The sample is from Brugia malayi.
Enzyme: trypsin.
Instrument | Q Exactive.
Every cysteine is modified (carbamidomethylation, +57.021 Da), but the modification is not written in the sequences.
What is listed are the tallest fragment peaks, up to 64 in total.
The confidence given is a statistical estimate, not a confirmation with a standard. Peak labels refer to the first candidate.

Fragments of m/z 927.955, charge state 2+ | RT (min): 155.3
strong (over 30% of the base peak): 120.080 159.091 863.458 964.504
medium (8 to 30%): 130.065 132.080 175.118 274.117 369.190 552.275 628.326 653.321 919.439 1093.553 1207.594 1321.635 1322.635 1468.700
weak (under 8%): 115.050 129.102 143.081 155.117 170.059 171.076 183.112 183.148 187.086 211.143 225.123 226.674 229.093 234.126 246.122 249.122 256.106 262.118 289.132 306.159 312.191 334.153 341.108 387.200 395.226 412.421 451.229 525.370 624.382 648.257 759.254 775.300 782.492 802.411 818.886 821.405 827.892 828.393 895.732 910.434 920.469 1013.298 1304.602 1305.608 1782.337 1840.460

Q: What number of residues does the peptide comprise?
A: 15 residues in total.

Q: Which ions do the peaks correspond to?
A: y1 at 175.118 | y3 at 451.229 | y4 at 552.275 | y5 at 653.321 | y7 at 863.458 | y8 at 964.504 | y9 at 1093.553 | y10 at 1207.594 | y11 at 1321.635 | y12 at 1468.700 | y13(2+) at 827.892 | b3 at 387.200 | y11-NH3 at 1304.602 | y13-H2O(2+) at 818.886 | b2-H2O at 183.112 | b3-H2O at 369.190 | prec-NH3(2+) at 919.439 | int. PL-CO at 183.148 | int. PL at 211.143 | int. NN at 229.093 | int. SW-CO at 246.122 | int. TF at 249.122 | int. SW-H2O at 256.106 | int. FN at 262.118 | int. SW at 274.117 | int. WF-CO at 306.159 | int. TPL at 312.191 | int. WF at 334.153 | imm F at 120.080 | imm W at 159.091 | y13(2+) M+1 at 828.393 | y11-NH3 M+1 at 1305.608 | y11 M+1 at 1322.635

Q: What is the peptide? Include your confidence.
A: ISWFNNETPLTTFER [99%]

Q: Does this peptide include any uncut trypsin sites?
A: None.

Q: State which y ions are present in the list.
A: y1, y3, y4, y5, y7, y8, y9, y10, y11, y12 and y13.